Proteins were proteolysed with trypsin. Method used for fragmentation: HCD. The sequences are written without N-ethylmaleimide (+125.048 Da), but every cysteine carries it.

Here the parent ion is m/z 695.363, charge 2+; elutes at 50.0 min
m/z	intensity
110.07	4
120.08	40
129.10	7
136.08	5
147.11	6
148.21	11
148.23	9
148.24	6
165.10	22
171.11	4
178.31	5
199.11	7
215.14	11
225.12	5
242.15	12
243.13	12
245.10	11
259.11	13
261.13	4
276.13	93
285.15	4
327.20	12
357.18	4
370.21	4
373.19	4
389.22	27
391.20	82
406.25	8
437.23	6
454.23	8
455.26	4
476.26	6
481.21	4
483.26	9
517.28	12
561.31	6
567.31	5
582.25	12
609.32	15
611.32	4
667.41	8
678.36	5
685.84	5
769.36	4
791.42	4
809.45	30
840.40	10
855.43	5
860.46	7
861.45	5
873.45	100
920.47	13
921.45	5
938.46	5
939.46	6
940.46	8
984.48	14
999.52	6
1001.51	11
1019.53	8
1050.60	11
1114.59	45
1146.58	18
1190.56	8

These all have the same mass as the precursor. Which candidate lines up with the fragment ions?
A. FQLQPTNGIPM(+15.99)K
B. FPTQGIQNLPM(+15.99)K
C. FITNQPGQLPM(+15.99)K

A: FQLQPTNGIPM(+15.99)K. The matched b and y ions number 11 for A, 3 for B and 3 for C.

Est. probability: 95%
Peaks accounted for:
120.08  F immonium
129.10  y1-H2O
147.11  y1
171.11  int. GI
199.11  int. PT
242.15  int. QL
245.10  int. PM(+15.99)
259.11  b2-NH3
276.13  b2
285.15  int. NGI
327.20  y3-CH4SO
373.19  y3-H2O
389.22  b3
391.20  y3
437.23  y8++
483.26  int. PTNGI
517.28  b4
561.31  y5
809.45  y8-CH4SO
873.45  y8
984.48  y9-NH3
999.52  b9
1001.51  y9
1050.60  y10-CH4SO
1114.59  y10